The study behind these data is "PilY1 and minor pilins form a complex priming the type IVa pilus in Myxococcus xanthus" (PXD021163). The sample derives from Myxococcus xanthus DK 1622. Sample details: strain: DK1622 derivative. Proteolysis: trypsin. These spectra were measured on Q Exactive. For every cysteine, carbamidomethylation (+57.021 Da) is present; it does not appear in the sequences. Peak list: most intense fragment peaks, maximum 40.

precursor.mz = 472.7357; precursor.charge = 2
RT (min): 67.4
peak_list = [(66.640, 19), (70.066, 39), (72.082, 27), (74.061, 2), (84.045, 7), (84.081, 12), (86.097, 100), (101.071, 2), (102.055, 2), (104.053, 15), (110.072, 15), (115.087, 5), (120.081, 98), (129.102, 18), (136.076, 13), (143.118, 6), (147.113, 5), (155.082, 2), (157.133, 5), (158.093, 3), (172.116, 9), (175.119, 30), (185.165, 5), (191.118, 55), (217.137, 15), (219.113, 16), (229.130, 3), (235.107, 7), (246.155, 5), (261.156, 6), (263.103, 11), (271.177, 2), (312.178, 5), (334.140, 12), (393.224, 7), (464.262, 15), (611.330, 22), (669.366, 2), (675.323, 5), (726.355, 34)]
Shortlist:
1) AFDFAFAR (0.99)
PTMs: none
Precursor error: +1.7 ppm
Intensity explained: 48%
From protein: DUF58 domain-containing protein (MXAN_4679, Q1D3C8)
Annotated peaks:
- y1, 175.119
- y2, 246.155
- y3, 393.224
- y4, 464.262
- y5, 611.330
- y6, 726.355
- b2, 219.113
- b3, 334.140
- y1-NH3, 158.093
- y2-NH3, 229.130
- a2, 191.118
- int FD-CO, 235.107
- int FD, 263.103
- immonium F, 120.081